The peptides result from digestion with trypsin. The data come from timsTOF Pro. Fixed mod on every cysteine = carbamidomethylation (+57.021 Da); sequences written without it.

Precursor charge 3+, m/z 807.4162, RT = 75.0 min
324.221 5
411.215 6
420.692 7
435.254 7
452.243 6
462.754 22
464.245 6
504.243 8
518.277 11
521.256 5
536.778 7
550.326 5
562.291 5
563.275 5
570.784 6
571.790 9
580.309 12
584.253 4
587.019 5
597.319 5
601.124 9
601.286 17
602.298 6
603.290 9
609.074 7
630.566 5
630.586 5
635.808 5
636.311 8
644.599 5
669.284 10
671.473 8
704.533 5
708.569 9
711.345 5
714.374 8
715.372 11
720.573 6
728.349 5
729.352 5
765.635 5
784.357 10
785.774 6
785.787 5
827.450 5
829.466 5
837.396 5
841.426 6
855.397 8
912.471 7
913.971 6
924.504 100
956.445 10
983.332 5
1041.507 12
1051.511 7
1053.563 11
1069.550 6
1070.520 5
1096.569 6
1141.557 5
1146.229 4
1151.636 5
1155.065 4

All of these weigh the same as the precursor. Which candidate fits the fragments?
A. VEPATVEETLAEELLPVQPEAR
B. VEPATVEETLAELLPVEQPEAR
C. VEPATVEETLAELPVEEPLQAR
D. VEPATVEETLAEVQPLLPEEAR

D, sequence VEPATVEETLAEVQPLLPEEAR. Match counts for b and y ions: 7 for A, 8 for B, 7 for C and 13 for D.

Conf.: very high
Assignments:
- 462.754: y8²⁺
- 504.243: y4
- 518.277: y9-NH3²⁺
- 584.253: y5-NH3
- 597.319: b6
- 601.286: y5
- 714.374: y6
- 827.450: y7
- 837.396: b8-H2O
- 855.397: b8
- 912.471: y16²⁺
- 924.504: y8
- 956.445: b9
- 1051.511: b10-H2O
- 1069.550: b10
- 1096.569: y20²⁺
- 1151.636: y10